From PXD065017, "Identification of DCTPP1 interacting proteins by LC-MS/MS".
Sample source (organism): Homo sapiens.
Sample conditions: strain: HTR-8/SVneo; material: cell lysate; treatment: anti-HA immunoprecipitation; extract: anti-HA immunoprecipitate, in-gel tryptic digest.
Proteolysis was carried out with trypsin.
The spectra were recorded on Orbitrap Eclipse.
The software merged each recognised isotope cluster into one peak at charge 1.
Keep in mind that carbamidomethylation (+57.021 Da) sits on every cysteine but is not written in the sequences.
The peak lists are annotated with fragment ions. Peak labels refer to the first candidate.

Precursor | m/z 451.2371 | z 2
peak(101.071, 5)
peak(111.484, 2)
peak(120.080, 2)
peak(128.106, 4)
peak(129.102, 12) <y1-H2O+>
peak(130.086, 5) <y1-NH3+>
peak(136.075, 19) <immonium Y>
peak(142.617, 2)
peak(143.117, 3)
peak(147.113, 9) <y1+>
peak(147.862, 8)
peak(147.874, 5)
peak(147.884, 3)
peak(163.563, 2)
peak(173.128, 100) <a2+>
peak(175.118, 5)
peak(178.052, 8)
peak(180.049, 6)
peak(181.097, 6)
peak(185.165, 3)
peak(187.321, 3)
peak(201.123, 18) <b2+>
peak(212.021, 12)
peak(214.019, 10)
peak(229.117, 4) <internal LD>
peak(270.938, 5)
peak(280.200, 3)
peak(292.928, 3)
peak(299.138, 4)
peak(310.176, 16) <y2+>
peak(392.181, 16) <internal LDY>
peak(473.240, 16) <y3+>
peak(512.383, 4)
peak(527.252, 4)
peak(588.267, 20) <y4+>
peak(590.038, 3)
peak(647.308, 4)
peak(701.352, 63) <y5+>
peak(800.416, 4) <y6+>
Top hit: TVLDYYK (near certain)
Modifications: none
Monoisotopic mass: 900.4593 Da
Intensity explained: 72%
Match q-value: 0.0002
Organism: Homo sapiens
Order taken from the database: none